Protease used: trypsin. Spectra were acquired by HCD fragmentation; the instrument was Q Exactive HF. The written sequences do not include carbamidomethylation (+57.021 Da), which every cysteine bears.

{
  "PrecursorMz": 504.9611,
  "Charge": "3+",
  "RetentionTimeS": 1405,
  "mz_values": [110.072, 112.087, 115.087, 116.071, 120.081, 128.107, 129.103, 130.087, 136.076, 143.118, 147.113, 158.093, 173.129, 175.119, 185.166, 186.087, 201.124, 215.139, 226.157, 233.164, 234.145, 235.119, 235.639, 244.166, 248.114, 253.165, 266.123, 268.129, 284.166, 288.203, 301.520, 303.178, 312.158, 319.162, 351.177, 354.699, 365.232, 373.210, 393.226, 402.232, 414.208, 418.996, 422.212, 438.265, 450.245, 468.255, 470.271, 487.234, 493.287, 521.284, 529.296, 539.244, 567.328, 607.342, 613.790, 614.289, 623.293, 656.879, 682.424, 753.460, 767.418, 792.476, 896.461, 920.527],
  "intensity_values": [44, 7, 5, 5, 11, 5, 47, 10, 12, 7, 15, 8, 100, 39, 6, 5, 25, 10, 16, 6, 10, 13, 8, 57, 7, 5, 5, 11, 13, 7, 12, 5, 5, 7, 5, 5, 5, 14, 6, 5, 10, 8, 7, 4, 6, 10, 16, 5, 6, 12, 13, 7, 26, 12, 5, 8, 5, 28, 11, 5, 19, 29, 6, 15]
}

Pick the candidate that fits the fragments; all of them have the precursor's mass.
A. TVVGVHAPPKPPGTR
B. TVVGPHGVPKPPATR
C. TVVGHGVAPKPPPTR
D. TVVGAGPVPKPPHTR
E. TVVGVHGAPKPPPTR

Answer: E
Count of matched b and y ions: 6 for A, 4 for B, 9 for C, 4 for D and 11 for E.

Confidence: 99%
Peak labels: {"175.119": "y1", "470.271": "y4", "235.639": "y4^2+", "567.328": "y5", "284.166": "y5^2+", "792.476": "y7", "920.527": "y9", "529.296": "y10^2+", "607.342": "y12^2+", "656.879": "y13^2+", "201.124": "b2", "158.093": "y1-NH3", "438.265": "b5-H2O", "173.129": "a2", "226.157": "int. PK", "266.123": "int. HGA", "351.177": "int. GVHG", "393.226": "int. VGVH", "110.072": "imm. H", "112.087": "imm. R-NH3"}